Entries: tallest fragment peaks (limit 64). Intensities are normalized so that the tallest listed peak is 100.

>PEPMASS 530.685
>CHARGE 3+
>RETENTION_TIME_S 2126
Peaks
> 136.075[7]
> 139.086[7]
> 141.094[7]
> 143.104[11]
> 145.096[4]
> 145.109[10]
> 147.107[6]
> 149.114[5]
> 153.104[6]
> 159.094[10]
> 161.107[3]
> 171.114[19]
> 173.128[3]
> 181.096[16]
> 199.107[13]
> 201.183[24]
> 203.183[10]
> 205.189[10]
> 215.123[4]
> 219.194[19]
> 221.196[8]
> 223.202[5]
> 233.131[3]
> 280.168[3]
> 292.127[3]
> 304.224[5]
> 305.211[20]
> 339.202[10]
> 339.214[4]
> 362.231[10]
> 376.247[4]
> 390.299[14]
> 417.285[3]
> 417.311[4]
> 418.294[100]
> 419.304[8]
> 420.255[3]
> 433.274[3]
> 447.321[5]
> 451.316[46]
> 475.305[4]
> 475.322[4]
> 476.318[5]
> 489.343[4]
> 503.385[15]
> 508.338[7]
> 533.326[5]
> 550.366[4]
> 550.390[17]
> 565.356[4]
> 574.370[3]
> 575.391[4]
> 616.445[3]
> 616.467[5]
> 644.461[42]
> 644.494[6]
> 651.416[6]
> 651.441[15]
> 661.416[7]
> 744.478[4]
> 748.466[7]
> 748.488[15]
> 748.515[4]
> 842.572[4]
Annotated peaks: y1 451.316, y2 550.390, y3 651.441, y4 748.488, b1 418.294, b3 644.461, b5 842.572, a1 390.299, a2 503.385, a3 616.467, int. PT-CO 171.114, int. PT-H2O 181.096, int. PT 199.107, cleaved tag 305.211
ID: [+304.2054]-LLLPTPTVK[+304.2054]
How sure: confident
Formula: C61[13C]14H132N16[15N]2O18
Calculated monoisotopic mass: 1589.0377 Da
Matched intensity: 52%
Cleavages seen: 6 of 8
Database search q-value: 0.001
From protein: SAP domain-containing protein (CCAR1, A0ABI7XTY3)
Organism: Felis catus
Stretches of unproven order: P4-T5

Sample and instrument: The biological source of the sample is Felis catus. Sample conditions: time: 7 days post-infection. Digestion was done with trypsin. Data acquired on TripleTOF 5600.